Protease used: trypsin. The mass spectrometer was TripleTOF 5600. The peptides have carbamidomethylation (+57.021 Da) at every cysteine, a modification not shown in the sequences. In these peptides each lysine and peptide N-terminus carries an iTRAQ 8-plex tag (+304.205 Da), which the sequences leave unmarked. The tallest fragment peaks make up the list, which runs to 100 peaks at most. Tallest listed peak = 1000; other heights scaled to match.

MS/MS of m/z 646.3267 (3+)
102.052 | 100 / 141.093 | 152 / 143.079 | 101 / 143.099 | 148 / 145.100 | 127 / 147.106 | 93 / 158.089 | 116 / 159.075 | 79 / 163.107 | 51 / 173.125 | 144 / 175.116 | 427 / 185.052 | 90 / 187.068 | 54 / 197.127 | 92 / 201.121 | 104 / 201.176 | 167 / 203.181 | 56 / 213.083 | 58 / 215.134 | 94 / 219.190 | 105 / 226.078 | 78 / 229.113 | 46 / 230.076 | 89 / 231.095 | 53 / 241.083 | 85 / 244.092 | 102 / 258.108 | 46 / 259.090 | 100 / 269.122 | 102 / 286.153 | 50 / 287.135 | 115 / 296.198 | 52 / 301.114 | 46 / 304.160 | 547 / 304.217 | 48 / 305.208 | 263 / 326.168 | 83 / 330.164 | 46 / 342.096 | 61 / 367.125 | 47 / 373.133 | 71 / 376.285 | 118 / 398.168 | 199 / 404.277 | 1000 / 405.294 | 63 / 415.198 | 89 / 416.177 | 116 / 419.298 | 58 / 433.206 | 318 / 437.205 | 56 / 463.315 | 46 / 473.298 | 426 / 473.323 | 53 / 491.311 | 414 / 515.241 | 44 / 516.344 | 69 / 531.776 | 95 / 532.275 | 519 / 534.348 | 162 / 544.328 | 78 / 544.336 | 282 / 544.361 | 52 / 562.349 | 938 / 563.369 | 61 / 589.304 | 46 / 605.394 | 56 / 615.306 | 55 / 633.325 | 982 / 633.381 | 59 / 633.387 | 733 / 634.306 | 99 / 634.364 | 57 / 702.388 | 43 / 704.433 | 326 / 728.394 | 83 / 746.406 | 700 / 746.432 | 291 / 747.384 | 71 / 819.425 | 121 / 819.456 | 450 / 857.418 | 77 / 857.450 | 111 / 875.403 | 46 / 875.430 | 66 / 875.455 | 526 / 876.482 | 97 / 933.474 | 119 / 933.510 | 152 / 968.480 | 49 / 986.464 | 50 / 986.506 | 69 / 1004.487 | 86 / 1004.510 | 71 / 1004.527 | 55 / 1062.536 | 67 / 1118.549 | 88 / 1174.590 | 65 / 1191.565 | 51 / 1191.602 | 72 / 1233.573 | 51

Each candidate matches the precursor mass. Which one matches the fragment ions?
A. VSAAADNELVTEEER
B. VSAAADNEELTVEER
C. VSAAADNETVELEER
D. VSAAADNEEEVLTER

Which one? B, VSAAADNEELTVEER.

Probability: 0.99
Identified fragments:
- y1, 175.116
- int DN, 230.076
- int NE, 244.092
- int AAD, 258.108
- y2-H2O, 286.153
- y2-NH3, 287.135
- int ADN, 301.114
- y2, 304.160
- int TVE, 330.164
- a1, 376.285
- b1, 404.277
- y3-H2O, 415.198
- y3-NH3, 416.177
- y3, 433.206
- a2, 463.315
- b2-H2O, 473.298
- b2, 491.311
- y4-NH3, 515.241
- y4, 532.275
- a3, 534.348
- b3-H2O, 544.336
- b3, 562.349
- a4, 605.394
- y5-H2O, 615.306
- y5, 633.325
- b4, 633.387
- b5, 704.433
- y6-H2O, 728.394
- y6, 746.406
- b6, 819.456
- y7-H2O, 857.450
- y7, 875.455
- b7, 933.510
- y8-H2O, 986.464
- y8, 1004.487
- b8, 1062.536
- y9, 1118.549
- b9, 1191.565
- y10, 1233.573